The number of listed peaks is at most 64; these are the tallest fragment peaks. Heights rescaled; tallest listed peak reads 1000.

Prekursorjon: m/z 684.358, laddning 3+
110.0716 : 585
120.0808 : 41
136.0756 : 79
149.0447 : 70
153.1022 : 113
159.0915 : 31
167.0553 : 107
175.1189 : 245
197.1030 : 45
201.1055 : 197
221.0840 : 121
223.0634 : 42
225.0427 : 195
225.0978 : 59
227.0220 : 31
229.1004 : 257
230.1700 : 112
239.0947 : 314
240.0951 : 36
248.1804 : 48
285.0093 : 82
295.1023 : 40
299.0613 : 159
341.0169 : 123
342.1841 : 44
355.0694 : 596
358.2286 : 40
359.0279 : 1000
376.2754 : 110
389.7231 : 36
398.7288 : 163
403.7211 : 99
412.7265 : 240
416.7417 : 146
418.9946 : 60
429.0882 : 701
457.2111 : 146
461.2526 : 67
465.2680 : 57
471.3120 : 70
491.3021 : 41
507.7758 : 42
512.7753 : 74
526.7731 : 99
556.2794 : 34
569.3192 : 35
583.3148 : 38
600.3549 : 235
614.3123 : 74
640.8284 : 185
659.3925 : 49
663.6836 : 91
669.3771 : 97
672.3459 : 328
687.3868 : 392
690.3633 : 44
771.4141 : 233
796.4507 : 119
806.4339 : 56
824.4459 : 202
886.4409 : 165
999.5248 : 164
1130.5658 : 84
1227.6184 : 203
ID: (tmt)-GALESHPMIDVPVWDR (confidence 0.99)
Molecular formula: C89[13C]4H144N23[15N]O26S; Monoisotopic mass: 2050.0509 Da; Intensity explained: 51%; Neutral mass: 2050.052 Da; Order not shown by the fragments: G1-A2, P12-D15
Annotated peaks: immonium H at 110.07, immonium W at 159.09, y1 at 175.12, SH-CO internal at 197.10, PM-CO internal at 201.11, SH internal at 225.10, PM internal at 229.10, whole tag at 230.17, PMI internal at 342.18, b2 at 358.23, b6-H2O++ at 403.72, b6++ at 412.73, PMID internal at 457.21, b7++ at 461.25, b3 at 471.31, b8++ at 526.77, PMIDV internal at 556.28, b9++ at 583.31, b4 at 600.35, y10++ at 614.31, b10++ at 640.83, a5 at 659.39, b5-H2O at 669.38, y5 at 672.35, b5 at 687.39, b11++ at 690.36, y6 at 771.41, a6 at 796.45, b6-H2O at 806.43, b6 at 824.45, y7 at 886.44, y8 at 999.52, y9 at 1130.57, y10 at 1227.62

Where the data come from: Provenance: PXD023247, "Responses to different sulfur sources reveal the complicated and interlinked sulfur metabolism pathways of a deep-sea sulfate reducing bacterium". Source species: Oceanidesulfovibrio marinus. Recorded for this sample: run type: fraction series; strain: CS1; material: cells. Protease for the digest: trypsin. Tandem mass spectra were obtained on Q Exactive Plus by means of HCD fragmentation.